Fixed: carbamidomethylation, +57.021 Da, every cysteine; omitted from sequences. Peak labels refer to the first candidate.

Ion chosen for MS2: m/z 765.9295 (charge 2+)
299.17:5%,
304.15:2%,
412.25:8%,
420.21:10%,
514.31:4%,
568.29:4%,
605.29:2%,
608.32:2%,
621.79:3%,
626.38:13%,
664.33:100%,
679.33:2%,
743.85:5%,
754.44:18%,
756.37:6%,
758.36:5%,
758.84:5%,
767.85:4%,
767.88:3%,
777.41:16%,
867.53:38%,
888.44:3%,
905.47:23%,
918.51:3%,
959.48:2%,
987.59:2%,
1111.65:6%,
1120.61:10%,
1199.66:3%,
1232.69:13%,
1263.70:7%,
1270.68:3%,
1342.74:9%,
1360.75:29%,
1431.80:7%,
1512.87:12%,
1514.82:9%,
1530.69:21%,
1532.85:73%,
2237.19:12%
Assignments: 420.21 (y4+), 664.33 (y6+), 777.41 (y7+), 905.47 (y8+), 1232.69 (y10+), 1360.75 (y11+), 1431.80 (y12+), 299.17 (b3+), 412.25 (b4+), 626.38 (b5+), 754.44 (b6+), 867.53 (b7+), 1111.65 (b9+), 888.44 (y8-NH3+), 1342.74 (y11-H2O+)
Possible identities:
* VAQIK[hydroxyisobutyryl]QIPFDASK [0.90]
Modifications: hydroxyisobutyrylation on K5 | Formula: C70H115N17O21 | Error: -0.6 ppm | Intensity explained: 59% | Cleavages seen: 8 of 12 | Source protein: Scinderin (Scin, Q60604) | Protein positions: 365-377 | Organism: Mus musculus | Order not fixed by the main ion series: P8-F9, D10-K13

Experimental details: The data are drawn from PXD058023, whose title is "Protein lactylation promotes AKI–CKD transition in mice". The sample comes from Mus musculus. Sample conditions: material: kidney. Proteins were digested with trypsin. The instrument in this experiment was timsTOF Pro. Fragments with a clear isotope pattern were recalculated as singly charged ions.